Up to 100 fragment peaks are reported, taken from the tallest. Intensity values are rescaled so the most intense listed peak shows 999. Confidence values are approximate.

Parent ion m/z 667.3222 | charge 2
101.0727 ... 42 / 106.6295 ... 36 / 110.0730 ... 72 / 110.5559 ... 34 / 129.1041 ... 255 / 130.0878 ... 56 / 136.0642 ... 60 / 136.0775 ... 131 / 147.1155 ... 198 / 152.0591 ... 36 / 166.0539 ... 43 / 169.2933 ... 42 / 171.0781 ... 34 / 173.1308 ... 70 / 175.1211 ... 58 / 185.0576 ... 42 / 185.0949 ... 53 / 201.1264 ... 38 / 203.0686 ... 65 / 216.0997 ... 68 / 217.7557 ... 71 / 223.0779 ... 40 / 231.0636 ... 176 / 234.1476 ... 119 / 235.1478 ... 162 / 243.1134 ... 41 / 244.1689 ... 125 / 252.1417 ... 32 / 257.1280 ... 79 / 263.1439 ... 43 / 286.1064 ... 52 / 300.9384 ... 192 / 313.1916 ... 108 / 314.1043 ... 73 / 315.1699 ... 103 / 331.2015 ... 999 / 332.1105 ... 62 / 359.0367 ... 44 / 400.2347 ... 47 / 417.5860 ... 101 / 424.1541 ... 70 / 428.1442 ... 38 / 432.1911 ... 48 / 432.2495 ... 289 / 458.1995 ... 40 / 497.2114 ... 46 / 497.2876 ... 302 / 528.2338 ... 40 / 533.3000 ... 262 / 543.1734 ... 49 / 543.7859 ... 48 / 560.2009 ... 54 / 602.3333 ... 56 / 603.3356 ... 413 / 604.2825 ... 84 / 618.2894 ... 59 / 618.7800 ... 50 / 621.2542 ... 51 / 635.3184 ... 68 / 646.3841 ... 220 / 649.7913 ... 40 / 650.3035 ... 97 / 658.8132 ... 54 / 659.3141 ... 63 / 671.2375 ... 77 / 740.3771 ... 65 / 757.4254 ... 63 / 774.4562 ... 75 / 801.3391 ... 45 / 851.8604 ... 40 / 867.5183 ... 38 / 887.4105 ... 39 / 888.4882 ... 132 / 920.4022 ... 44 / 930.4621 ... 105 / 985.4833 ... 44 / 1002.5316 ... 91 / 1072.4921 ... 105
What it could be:
  DDTNNQITTPSK: 0.99
Mods: none; Monoisotopic mass: 1332.6157 Da; Mass error: +10.6 ppm; Bond coverage: 10 of 11; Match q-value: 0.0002; Neutral mass: 1332.630 Da
Peak assignments: immonium Q = 101.0727, y1-H2O = 129.1041, y1-NH3 = 130.0878, y1 = 147.1155, int(PS) = 185.0949, a2 = 203.0686, int(TN) = 216.0997, b2 = 231.0636, y2 = 234.1476, int(NQ) = 243.1134, y3-H2O = 313.1916, b3-H2O = 314.1043, y3 = 331.2015, b3 = 332.1105, b4-H2O = 428.1442, y4 = 432.2495, y5 = 533.3000, b5-NH3 = 543.1734, y10-NH3²⁺ = 543.7859, b5 = 560.2009, y6 = 646.3841, p-NH3²⁺ = 658.8132, p-NH3²⁺ iso1 = 659.3141, b6-NH3 = 671.2375, b7 = 801.3391, y8 = 888.4882, y9 = 1002.5316

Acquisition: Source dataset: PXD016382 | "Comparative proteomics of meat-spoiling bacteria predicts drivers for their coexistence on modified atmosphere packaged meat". Conditions of this sample: material: bacterial cells; medium: meat simulation medium; time: exponential growth phase. The protease used was trypsin. Spectra were acquired by HCD fragmentation; the instrument was Q Exactive HF-X.